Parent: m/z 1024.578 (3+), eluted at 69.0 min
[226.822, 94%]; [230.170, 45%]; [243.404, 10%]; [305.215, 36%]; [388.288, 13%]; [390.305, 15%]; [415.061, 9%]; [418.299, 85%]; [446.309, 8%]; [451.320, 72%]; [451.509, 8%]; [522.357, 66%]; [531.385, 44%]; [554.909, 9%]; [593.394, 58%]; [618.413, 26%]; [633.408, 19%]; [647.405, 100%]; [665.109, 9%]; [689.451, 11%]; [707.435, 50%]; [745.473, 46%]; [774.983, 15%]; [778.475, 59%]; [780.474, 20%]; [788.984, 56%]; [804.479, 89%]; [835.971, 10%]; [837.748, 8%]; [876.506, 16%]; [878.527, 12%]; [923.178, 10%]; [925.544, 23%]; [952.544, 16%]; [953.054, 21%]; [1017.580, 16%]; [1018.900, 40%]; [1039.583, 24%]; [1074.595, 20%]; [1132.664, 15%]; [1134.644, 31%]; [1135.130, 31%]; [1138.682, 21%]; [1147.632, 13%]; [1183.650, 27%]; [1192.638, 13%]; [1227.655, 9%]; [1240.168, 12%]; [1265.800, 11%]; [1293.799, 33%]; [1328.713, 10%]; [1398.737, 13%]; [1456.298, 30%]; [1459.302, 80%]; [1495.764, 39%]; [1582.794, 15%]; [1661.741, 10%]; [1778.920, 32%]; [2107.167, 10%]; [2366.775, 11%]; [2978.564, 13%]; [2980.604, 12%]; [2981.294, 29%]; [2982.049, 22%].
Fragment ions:
305.22 → cleaved tag
390.31 → a1
418.30 → b1
451.32 → y1
522.36 → y2
531.39 → b2
593.39 → y3
618.41 → b3
647.41 → b7 2+
689.45 → b4
707.44 → y4
745.47 → b9 2+
778.48 → y5
780.47 → b10-NH3 2+
788.98 → b10 2+
804.48 → b5
925.54 → y6
952.54 → b13 2+
953.05 → b13 2+ iso1
1018.90 → p-NH3 3+
1039.58 → y7
1134.64 → y16 2+
1147.63 → b16 2+
1227.66 → y18 2+
1240.17 → b18 2+
1265.80 → a7
1293.80 → b7
1398.74 → y10
1495.76 → y11
1582.79 → y12
1778.92 → y14
Possible sequences:
1. [TMTpro]-LISADGK[TMTpro]PVSPTEENFANAAK[TMTpro], 0.99
Formula: C118[13C]21H226N28[15N]6O42
Bonds covered: 17 of 20
Measured neutral mass: 3070.712 Da

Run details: The protease here was trypsin. Instrument of acquisition: Orbitrap Fusion Lumos.